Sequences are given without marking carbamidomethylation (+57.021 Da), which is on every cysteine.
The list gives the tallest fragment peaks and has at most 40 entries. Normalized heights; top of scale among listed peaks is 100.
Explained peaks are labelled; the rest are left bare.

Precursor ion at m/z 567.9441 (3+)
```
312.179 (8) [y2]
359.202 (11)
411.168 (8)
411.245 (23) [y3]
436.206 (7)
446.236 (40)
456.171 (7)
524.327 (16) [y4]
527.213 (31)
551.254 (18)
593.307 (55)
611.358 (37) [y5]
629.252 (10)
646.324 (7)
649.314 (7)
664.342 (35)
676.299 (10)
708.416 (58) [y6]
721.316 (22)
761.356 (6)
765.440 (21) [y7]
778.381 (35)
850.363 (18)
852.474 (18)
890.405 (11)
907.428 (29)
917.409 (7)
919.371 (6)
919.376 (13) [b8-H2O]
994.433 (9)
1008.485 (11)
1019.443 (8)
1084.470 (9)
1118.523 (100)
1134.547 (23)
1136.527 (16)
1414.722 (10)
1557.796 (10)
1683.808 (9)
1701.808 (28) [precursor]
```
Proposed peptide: SKQEYDEGGPSIVHR - very likely
Mods: none
Theoretical neutral mass: 1700.8118 Da
Precursor error: -0.8 ppm
Bond coverage: 6 of 14
Species: Mus musculus
Measured neutral mass: 1700.810 Da
Stretches of unproven order: S1-G8, H14-R15

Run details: The sample was taken from Mus musculus. Recorded for this sample: material: bone marrow myeloma cells; treatment: immunoprecipitation with anti-YBX1 antibody; extract: YBX1 immunoprecipitate, in-gel trypsin digest. Proteins were subjected to digestion with trypsin. Instrument = Q Exactive HF; fragmentation = CID.